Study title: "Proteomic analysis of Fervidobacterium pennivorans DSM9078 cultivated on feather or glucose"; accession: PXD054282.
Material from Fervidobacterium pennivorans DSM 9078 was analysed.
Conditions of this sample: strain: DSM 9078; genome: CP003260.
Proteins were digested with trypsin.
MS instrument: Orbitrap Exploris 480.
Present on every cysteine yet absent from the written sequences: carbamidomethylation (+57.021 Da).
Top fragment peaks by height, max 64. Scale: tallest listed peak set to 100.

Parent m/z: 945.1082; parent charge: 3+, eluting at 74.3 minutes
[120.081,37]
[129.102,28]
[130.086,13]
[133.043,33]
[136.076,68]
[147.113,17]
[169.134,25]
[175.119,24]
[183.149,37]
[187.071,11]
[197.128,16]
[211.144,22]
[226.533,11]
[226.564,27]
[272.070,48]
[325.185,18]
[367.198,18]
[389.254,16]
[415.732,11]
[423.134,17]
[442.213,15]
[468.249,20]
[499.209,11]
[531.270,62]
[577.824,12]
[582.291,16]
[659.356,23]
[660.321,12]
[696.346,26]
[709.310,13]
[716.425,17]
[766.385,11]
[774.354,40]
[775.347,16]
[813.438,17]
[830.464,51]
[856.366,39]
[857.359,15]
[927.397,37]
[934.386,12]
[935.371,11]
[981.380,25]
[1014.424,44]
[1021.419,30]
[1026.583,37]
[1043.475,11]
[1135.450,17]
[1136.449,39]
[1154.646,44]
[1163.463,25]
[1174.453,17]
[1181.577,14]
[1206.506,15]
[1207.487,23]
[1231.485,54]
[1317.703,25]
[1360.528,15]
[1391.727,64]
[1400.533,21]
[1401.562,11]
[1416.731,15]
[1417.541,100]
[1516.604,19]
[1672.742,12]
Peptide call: KLFPVMNPVQYVGEGCSACNNTGYK 0.99
PTMs: only the fixed ones; Theoretical neutral mass: 2832.3033 Da; Error: -0.2 ppm; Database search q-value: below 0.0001; Measured neutral mass: 2832.303 Da; Stretches of unproven order: K1-F3, P4-M6, P8-V9, C19-N20, G23-Y24
Marked peaks:
y_1 147.11
y_3 367.20
y_4 468.25
y_5 582.29
y_7 856.37
y_8 927.40
y_9 1014.42
y_10 1174.45
y_11 1231.49
y_12 1360.53
y_13 1417.54
y_14 1516.60
b_3 389.25
b_6 716.43
b_7 830.46
b_7++ 415.73
b_9 1026.58
b_10 1154.65
b_10++ 577.82
b_11 1317.70
b_11++ 659.36
y_1-H2O 129.10
y_1-NH3 130.09
y_9-NH3++ 499.21
y_13-NH3 1400.53
b_7-NH3 813.44
internal-PV-CO 169.13
internal-GE 187.07
internal-PV 197.13
internal-PVQ 325.19
internal-PVMN 442.21
imm(F) 120.08
imm(C(cam)) 133.04
imm(Y) 136.08